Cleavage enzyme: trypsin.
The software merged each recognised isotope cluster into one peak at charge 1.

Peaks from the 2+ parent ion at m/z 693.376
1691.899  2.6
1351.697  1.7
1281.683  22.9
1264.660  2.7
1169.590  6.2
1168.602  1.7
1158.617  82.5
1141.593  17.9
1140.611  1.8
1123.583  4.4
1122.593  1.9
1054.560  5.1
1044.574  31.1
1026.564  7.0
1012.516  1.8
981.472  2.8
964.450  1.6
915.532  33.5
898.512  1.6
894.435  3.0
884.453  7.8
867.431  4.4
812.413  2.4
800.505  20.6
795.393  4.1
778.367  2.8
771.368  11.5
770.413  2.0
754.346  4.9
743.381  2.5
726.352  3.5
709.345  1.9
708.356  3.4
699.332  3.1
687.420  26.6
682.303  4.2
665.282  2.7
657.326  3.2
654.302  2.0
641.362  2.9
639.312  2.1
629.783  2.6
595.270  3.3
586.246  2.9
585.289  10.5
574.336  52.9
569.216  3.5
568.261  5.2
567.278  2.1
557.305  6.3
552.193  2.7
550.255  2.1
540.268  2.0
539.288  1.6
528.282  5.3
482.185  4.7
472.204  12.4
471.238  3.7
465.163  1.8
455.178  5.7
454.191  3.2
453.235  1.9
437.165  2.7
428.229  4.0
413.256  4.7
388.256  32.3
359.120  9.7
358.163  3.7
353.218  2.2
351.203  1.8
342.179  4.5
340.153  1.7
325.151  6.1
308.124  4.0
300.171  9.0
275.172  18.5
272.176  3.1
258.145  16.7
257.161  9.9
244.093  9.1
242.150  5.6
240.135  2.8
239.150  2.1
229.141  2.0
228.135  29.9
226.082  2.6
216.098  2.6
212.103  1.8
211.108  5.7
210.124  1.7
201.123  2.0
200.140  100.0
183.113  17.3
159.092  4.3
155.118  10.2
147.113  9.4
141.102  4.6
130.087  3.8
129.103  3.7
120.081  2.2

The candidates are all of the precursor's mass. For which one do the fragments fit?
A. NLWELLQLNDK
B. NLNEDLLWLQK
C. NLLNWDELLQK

B

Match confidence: confident
Peak identities: 129.103 = y1-H2O | 130.087 = y1-NH3 | 147.113 = y1 | 159.092 = Imm-W | 200.140 = a2 | 210.124 = b2-H2O | 211.108 = b2-NH3 | 216.098 = int NE-CO | 226.082 = int NE-H2O | 228.135 = b2 | 242.150 = int LQ | 244.093 = int NE | 257.161 = y2-H2O | 258.145 = y2-NH3 | 272.176 = int LW-CO | 275.172 = y2 | 300.171 = int LW | 325.151 = b3-NH3 | 340.153 = int EDL-H2O | 342.179 = b3 | 358.163 = int EDL | 359.120 = int NED | 388.256 = y3 | 413.256 = int LLW | 428.229 = int WLQ | 454.191 = b4-NH3 | 472.204 = int LNED | 528.282 = int DLLW | 557.305 = y4-NH3 | 569.216 = b5-NH3 | 574.336 = y4 | 586.246 = b5 | 682.303 = b6-NH3 | 687.420 = y5 | 699.332 = b6 | 795.393 = b7-NH3 | 800.505 = y6 | 812.413 = b7 | 898.512 = y7-NH3 | 915.532 = y7 | 981.472 = b8-NH3 | 1026.564 = y8-H2O | 1044.574 = y8 | 1140.611 = y9-H2O | 1141.593 = y9-NH3 | 1158.617 = y9